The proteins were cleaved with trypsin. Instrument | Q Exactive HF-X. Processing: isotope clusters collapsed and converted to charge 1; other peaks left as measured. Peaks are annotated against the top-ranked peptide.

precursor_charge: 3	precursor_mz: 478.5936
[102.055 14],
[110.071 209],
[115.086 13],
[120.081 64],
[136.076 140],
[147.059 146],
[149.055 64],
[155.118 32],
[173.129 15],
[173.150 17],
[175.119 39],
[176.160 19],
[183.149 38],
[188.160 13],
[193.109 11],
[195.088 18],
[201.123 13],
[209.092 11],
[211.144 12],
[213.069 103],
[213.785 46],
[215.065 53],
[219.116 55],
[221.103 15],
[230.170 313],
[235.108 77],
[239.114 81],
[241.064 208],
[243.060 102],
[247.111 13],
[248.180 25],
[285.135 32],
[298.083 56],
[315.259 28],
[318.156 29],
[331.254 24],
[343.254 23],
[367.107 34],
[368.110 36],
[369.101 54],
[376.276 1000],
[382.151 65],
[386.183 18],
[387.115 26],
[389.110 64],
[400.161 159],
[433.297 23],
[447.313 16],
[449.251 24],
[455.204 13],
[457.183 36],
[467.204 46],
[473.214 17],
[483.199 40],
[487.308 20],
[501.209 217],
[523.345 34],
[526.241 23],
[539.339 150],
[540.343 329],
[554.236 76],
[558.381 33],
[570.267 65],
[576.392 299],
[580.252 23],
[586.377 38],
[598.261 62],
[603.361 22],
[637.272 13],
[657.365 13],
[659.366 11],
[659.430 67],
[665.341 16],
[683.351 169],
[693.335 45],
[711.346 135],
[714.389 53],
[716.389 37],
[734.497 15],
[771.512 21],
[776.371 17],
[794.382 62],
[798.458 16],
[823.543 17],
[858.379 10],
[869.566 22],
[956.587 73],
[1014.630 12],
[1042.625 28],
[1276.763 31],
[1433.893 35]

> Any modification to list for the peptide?
Yep: oxidation on M7 and a TMT 6/10/11-plex tag on K10.

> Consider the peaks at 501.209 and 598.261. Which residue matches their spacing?
The distance between the peaks is 97.052, which fits the residue mass of proline (P), 97.053.

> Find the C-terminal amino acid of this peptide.
K (lysine).

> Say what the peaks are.
376.276 y1, 230.170 whole tag, 576.392 y3, 501.209 b4, 110.071 imm(H), 683.351 a6, 400.161 b3, 711.346 b6, 235.108 a2, 659.430 y4-CH4SO, 570.267 a5, 382.151 b3-H2O, 120.081 imm(F), 794.382 b7-CH4SO, 598.261 b5, 693.335 b6-H2O, 483.199 b4-H2O, 558.381 y3-H2O, 449.251 int(HTPI), 580.252 b5-H2O, 869.566 y6-CH4SO, 386.183 int(FHT), 473.214 a4, 858.379 b7

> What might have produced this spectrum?
DFHTPIM(+15.99)VTK(+229.16)
Match probability: 0.99
Close rivals: none in contention

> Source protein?
PDZ and LIM domain protein 2 (PDLIM2, Q96JY6), residues 22 to 31.

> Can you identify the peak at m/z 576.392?
m/z 576.392 corresponds to y3, i.e. the last 3 residues (VTK), charge 1+.

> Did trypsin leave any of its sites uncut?
Missed sites: 0.

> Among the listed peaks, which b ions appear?
b3, b4, b5, b6 and b7.